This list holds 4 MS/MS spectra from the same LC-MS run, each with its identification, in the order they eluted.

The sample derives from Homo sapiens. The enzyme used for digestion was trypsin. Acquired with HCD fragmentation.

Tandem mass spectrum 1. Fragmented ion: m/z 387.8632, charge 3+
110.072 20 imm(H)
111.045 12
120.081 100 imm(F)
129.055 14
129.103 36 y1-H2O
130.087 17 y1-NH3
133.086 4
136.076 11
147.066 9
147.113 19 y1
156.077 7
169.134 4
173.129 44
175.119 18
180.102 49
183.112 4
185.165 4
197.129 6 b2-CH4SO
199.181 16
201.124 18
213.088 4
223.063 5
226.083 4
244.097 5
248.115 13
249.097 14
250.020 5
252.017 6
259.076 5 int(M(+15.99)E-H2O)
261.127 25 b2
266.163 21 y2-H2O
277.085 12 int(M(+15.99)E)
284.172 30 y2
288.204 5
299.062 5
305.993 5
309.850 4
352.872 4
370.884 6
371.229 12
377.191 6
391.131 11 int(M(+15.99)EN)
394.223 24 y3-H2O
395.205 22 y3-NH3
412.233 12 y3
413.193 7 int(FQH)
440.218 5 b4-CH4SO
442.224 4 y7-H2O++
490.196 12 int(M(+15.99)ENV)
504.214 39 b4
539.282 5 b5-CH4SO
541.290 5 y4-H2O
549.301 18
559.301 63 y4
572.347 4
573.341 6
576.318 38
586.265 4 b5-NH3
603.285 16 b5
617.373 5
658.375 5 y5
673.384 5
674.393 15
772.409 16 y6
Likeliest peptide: IM(+15.99)ENVFQHK (near certain)

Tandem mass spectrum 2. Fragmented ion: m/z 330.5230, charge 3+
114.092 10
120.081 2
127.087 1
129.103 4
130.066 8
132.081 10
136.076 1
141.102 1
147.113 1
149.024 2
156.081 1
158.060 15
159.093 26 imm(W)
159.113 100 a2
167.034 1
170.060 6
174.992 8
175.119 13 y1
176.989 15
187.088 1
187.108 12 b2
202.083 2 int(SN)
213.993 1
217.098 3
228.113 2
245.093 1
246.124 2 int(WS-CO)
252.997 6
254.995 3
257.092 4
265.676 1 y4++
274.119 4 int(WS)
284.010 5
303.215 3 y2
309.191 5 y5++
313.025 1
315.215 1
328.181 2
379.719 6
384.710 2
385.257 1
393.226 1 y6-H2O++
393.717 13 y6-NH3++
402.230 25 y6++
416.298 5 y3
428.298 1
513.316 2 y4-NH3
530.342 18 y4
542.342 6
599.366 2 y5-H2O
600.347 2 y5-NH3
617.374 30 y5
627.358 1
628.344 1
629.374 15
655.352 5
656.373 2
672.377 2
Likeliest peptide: SVWSNLKR (near certain)

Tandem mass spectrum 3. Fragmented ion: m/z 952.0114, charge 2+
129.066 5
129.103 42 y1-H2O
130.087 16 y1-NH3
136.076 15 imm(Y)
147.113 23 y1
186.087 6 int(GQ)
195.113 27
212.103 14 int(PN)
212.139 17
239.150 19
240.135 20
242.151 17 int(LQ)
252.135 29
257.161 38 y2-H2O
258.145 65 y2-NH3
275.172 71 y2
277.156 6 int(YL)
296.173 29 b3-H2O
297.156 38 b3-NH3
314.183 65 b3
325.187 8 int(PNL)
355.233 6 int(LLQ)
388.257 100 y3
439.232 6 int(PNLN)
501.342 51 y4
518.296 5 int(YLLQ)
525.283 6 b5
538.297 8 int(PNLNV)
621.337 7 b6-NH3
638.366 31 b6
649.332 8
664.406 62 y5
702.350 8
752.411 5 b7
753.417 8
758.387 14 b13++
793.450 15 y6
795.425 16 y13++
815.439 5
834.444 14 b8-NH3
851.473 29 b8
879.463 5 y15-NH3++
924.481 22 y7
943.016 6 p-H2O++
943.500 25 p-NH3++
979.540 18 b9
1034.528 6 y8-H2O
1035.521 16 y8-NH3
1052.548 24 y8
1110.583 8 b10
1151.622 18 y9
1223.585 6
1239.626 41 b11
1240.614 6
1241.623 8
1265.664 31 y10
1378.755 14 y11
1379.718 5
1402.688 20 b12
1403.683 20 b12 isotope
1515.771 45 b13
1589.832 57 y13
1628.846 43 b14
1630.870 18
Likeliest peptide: KGQPNLNVQMEYLLQK (near certain)

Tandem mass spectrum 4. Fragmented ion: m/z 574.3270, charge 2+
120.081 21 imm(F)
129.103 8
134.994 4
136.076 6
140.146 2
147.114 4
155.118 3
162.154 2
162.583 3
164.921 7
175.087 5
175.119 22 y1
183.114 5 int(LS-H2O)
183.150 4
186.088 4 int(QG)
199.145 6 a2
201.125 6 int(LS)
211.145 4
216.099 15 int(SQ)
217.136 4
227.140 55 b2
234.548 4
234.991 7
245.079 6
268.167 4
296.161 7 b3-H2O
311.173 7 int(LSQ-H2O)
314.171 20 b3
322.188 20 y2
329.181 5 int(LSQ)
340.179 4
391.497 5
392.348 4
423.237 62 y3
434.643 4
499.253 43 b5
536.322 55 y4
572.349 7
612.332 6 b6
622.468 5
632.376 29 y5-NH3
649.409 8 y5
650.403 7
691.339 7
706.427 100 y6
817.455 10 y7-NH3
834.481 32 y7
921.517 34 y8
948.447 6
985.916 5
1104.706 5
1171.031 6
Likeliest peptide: (+42.01)-ALSQGLLTFR (near certain)